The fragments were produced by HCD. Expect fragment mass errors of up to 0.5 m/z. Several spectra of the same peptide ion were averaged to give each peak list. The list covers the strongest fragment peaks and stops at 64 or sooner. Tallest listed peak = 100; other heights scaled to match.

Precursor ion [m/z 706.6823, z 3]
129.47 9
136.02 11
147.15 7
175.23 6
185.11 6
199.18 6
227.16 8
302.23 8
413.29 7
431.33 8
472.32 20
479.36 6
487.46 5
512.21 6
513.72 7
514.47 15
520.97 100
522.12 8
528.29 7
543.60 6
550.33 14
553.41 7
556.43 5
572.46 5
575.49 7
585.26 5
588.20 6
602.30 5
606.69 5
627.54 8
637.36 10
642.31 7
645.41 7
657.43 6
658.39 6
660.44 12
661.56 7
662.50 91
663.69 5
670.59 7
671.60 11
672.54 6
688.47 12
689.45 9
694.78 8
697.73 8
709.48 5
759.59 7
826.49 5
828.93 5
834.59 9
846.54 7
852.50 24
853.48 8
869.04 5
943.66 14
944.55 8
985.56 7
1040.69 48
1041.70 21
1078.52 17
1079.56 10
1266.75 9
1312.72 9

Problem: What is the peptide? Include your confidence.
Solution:
- HGLNGASSQPEPPSVASQQAR [confident, 99%]

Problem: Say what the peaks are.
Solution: 175.23 y1; 472.32 y9++; 479.36 b5; 520.97 y10++; 550.33 b6; 572.46 y5-NH3; 637.36 b7; 660.44 y6; 671.60 b14-H2O++; 697.73 y13++; 759.59 y7; 846.54 y8; 852.50 b9; 853.48 b9 M+1; 943.66 y9; 944.55 y9 M+1; 1040.69 y10; 1041.70 y10 M+1; 1078.52 b11; 1079.56 b11 M+1; 1266.75 y12

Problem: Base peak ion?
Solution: The ion at m/z 520.97 is y10++, corresponding to the last 10 residues (PPSVASQQAR), charge 2+.

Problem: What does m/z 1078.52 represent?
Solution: m/z 1078.52 corresponds to b11, i.e. the first 11 residues (HGLNGASSQPE), charge 1+.

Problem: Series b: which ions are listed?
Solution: b5, b6, b7, b9 and b11.